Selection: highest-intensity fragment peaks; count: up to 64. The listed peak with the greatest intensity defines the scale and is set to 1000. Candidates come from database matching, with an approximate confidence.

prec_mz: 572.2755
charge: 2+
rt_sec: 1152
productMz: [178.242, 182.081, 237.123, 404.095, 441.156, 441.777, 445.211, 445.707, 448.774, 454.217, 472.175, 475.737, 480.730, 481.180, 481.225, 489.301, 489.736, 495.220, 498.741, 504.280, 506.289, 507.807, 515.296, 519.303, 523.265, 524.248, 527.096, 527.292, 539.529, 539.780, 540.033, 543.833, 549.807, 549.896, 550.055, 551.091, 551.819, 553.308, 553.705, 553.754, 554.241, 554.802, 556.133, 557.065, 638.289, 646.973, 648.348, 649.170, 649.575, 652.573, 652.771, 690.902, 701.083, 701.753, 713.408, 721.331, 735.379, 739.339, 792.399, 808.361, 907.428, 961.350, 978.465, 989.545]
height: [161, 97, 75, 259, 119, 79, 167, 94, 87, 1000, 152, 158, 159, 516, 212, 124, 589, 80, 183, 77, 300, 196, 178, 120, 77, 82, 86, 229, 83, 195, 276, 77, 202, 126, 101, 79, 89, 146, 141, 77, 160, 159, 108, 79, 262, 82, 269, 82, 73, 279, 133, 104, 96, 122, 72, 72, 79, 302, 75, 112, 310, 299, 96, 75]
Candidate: KRYAESGDAF
Confidence: 99%
Other contenders: none found
Elemental formula: C50H74N14O17
Explained intensity: 30%
Bond coverage: 6 of 9
Source protein: Thromboxane-A synthase (TBXAS1, P24557)
Taxon: Homo sapiens
Neutral mass: 1142.536 Da
Annotation:
- 237.12: y_2
- 445.21: b_8-H2O++
- 445.71: b_8-NH3++
- 454.22: b_8++
- 480.73: b_9-H2O++
- 481.23: b_9-NH3++
- 489.74: b_9++
- 519.30: b_4
- 648.35: b_5
- 735.38: b_6
- 792.40: b_7
- 907.43: b_8
- 978.47: b_9

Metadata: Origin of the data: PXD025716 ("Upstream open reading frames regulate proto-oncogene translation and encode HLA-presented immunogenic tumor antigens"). Source species: Homo sapiens. Recorded for this sample: material: CD34-enriched hematopoietic progenitor cells from mobilized blood; clinical group: benign (no hematological malignancy); extract: HLA class I peptides (W6/32 immunoaffinity); method: nano-LC-MS/MS, Orbitrap Fusion Lumos, CID, positive. Protease: none. The fragments were produced by CID.